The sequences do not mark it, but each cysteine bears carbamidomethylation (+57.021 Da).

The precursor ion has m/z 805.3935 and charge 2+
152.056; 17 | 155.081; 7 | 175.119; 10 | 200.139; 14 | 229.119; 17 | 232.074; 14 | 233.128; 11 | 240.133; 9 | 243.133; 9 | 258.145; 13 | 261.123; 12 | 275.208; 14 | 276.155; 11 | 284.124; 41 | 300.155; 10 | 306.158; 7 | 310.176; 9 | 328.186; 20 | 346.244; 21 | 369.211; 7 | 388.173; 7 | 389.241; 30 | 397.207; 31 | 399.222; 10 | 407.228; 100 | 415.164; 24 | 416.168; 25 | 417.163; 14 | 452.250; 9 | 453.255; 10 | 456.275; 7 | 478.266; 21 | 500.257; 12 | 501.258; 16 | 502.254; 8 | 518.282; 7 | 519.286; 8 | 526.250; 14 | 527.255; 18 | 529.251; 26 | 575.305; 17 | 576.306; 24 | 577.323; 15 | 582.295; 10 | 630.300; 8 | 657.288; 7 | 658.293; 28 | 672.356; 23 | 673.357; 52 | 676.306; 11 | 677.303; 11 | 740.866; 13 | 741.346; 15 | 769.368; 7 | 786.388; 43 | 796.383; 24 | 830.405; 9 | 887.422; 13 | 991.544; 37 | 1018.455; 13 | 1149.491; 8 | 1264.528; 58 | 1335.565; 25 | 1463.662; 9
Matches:
* ELRDSTGAGMMDAKK [90%]
Calculated mass: 1608.7600 Da
Precursor error: +7.7 ppm
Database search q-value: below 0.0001
Measured neutral mass: 1608.772 Da
Residues the ladder does not order: R3-A8
Peak assignments:
152.056; 17 <none> | 155.081; 7 <none> | 175.119; 10 <none> | 200.139; 14 <none> | 229.119; 17 <none> | 232.074; 14 <none> | 233.128; 11 <none> | 240.133; 9 <none> | 243.133; 9 <b2> | 258.145; 13 <none> | 261.123; 12 <none> | 275.208; 14 <y2> | 276.155; 11 <none> | 284.124; 41 <none> | 300.155; 10 <none> | 306.158; 7 <none> | 310.176; 9 <none> | 328.186; 20 <none> | 346.244; 21 <y3> | 369.211; 7 <none> | 388.173; 7 <none> | 389.241; 30 <none> | 397.207; 31 <none> | 399.222; 10 <none> | 407.228; 100 <none> | 415.164; 24 <none> | 416.168; 25 <none> | 417.163; 14 <none> | 452.250; 9 <none> | 453.255; 10 <none> | 456.275; 7 <none> | 478.266; 21 <none> | 500.257; 12 <none> | 501.258; 16 <none> | 502.254; 8 <none> | 518.282; 7 <none> | 519.286; 8 <none> | 526.250; 14 <none> | 527.255; 18 <none> | 529.251; 26 <none> | 575.305; 17 <none> | 576.306; 24 <none> | 577.323; 15 <none> | 582.295; 10 <none> | 630.300; 8 <none> | 657.288; 7 <none> | 658.293; 28 <none> | 672.356; 23 <none> | 673.357; 52 <none> | 676.306; 11 <none> | 677.303; 11 <none> | 740.866; 13 <y14(2+)> | 741.346; 15 <b7-18> | 769.368; 7 <none> | 786.388; 43 <none> | 796.383; 24 <p-18(2+)> | 830.405; 9 <b8> | 887.422; 13 <b9> | 991.544; 37 <none> | 1018.455; 13 <b10> | 1149.491; 8 <b11> | 1264.528; 58 <b12> | 1335.565; 25 <b13> | 1463.662; 9 <b14>

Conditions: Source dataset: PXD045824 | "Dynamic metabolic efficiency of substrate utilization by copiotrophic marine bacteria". The study covers Alteromonas macleodii and Ruegeria pomeroyi DSS-3. Digestion protease: trypsin. Spectrometer: Orbitrap Fusion.